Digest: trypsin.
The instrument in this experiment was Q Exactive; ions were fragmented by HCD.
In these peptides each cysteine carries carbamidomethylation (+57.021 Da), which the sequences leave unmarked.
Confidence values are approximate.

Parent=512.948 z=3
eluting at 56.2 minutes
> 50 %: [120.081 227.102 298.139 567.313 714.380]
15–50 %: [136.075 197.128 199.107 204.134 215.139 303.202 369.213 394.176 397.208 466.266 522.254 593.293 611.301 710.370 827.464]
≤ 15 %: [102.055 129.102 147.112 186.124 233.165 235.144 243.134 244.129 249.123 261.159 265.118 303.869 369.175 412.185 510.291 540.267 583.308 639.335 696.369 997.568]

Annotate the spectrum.
147.112: y1 +K
204.134: y2 +G
303.202: y3 +V
466.266: y4 +Y
567.313: y5 +T
714.380: y6 +F
827.464: y7 +L
997.568: y9 +AV
243.134: b2 +EL
540.267: b5 +APE
611.301: b6 +A
710.370: b7 +V
129.102: y1-H2O
186.124: y2-H2O
696.369: y6-H2O
639.335: y12-NH3 2+
522.254: b5-H2O
593.293: b6-H2O
102.055: a1
215.139: a2
583.308: a6
199.107: int(PE-CO)
227.102: int(PE)
233.165: int(LF-CO)
249.123: int(FT)
261.159: int(LF)
265.118: int(TY)
298.139: int(APE)
369.175: int(APEA)
394.176: int(FTY-H2O)
397.208: int(PEAV)
412.185: int(FTY)
510.291: int(PEAVL)
120.081: imm(F)
136.075: imm(Y)

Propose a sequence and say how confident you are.
ELAPEAVLFTYVGK, very high, 99%

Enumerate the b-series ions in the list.
b2, b5, b6 and b7.